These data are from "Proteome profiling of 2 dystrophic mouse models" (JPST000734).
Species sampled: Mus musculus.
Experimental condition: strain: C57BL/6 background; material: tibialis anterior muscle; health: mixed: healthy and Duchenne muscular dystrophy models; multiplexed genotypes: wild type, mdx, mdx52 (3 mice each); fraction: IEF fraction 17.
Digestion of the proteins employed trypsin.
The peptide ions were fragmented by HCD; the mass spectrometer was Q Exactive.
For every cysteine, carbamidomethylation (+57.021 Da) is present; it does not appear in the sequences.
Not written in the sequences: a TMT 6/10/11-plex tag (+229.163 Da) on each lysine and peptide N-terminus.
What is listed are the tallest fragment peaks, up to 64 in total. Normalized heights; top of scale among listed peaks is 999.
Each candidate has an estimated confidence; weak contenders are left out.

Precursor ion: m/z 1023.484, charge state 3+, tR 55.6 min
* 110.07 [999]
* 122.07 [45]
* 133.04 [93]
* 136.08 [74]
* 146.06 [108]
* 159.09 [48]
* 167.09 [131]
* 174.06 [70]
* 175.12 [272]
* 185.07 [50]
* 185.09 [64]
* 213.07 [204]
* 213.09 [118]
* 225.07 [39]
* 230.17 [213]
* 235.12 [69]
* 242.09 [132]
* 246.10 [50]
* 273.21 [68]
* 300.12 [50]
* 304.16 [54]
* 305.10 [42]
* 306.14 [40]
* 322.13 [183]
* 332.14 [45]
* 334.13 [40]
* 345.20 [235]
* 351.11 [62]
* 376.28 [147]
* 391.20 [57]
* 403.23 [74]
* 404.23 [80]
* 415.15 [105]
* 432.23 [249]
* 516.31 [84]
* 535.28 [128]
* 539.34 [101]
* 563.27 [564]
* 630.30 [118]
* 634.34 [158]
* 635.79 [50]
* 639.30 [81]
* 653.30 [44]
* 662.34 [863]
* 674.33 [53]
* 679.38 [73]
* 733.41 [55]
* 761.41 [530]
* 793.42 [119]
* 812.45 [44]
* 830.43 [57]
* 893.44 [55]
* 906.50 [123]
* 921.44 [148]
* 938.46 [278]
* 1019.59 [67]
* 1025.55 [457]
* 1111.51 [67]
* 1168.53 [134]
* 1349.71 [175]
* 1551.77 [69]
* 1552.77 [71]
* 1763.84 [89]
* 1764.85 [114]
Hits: {"DSMVVCW(+3.99)GHPDSDGGSEIINYIVER": "very likely, 90%"}
Mods: oxidation to kynurenine on W7 | Formula: C128[13C]4H203N34[15N]O45S2 | Calculated mass: 3067.4218 Da | Matched intensity: 72% | Precursor neutral mass: 3067.430 Da | Residues the ladder does not order: P10-D11, S12-D13, G14-E17
Peak labels:
* 110.07 [999] immonium H
* 122.07 [45] ?
* 133.04 [93] immonium C(cam)
* 136.08 [74] immonium Y
* 146.06 [108] ?
* 159.09 [48] immonium W
* 167.09 [131] ?
* 174.06 [70] ?
* 175.12 [272] y1
* 185.07 [50] ?
* 185.09 [64] PD-CO internal
* 213.07 [204] ?
* 213.09 [118] PD internal
* 225.07 [39] ?
* 230.17 [213] cleaved tag
* 235.12 [69] HP internal
* 242.09 [132] ?
* 246.10 [50] ?
* 273.21 [68] ?
* 300.12 [50] PDS internal
* 304.16 [54] y2
* 305.10 [42] ?
* 306.14 [40] ?
* 322.13 [183] ?
* 332.14 [45] ?
* 334.13 [40] ?
* 345.20 [235] b1
* 351.11 [62] CW(+3.99) internal
* 376.28 [147] ?
* 391.20 [57] INY internal
* 403.23 [74] y3
* 404.23 [80] a2
* 415.15 [105] PDSD internal
* 432.23 [249] b2
* 516.31 [84] y4
* 535.28 [128] a3
* 539.34 [101] ?
* 563.27 [564] b3
* 630.30 [118] ?
* 634.34 [158] a4
* 635.79 [50] ?
* 639.30 [81] ?
* 653.30 [44] b9++
* 662.34 [863] b4
* 674.33 [53] ?
* 679.38 [73] y5
* 733.41 [55] a5
* 761.41 [530] b5
* 793.42 [119] y6
* 812.45 [44] ?
* 830.43 [57] ?
* 893.44 [55] a6
* 906.50 [123] y7
* 921.44 [148] b6
* 938.46 [278] ?
* 1019.59 [67] y8
* 1025.55 [457] ?
* 1111.51 [67] b7
* 1168.53 [134] b8
* 1349.71 [175] y12
* 1551.77 [69] y14
* 1552.77 [71] y14 isotope
* 1763.84 [89] y16
* 1764.85 [114] y16 isotope